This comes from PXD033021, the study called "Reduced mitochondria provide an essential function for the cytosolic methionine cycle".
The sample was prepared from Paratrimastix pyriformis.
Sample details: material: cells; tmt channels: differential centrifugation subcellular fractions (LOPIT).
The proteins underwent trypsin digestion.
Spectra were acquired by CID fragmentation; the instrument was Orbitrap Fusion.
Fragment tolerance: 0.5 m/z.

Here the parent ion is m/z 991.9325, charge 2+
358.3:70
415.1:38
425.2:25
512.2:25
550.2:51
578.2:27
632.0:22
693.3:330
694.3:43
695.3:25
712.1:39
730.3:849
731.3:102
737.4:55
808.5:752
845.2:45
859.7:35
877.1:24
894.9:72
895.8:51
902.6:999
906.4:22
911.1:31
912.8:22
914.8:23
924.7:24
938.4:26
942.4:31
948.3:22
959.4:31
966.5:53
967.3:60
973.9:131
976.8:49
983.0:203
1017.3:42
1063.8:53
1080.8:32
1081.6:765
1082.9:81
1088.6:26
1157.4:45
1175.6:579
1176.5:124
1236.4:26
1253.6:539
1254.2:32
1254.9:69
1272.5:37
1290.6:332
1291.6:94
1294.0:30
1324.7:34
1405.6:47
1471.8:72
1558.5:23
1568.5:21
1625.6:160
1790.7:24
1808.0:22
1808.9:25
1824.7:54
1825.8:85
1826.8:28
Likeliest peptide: [+229.1629]-QGYDDSADGDAFSSYR - 0.99
Precursor mass error: +0.6 ppm | Bonds covered: 12 of 15 | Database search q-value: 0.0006 | Source protein: Uncharacterized protein (PAPYR_1766, A0ABQ8UR90) | Protein positions: 275-290 | Measured neutral mass: 1981.850 Da | Residues whose order the peaks leave open: G2-Y3, G9-D10, S14-Y15
Peak annotations:
425.2	y3
512.2	y4
730.3	y6
902.6	y8
1088.6	y10
1175.6	y11
1290.6	y12
1405.6	y13
1625.6	y15
358.3	b1
693.3	b4
808.5	b5
966.5	b7
1081.6	b8
1253.6	b10
1324.7	b11
1471.8	b12
1808.9	b15
1790.7	b15-H2O
983.0	prec-H2O²⁺
694.3	b4+i
731.3	y6+i
1176.5	y11+i
1291.6	y12+i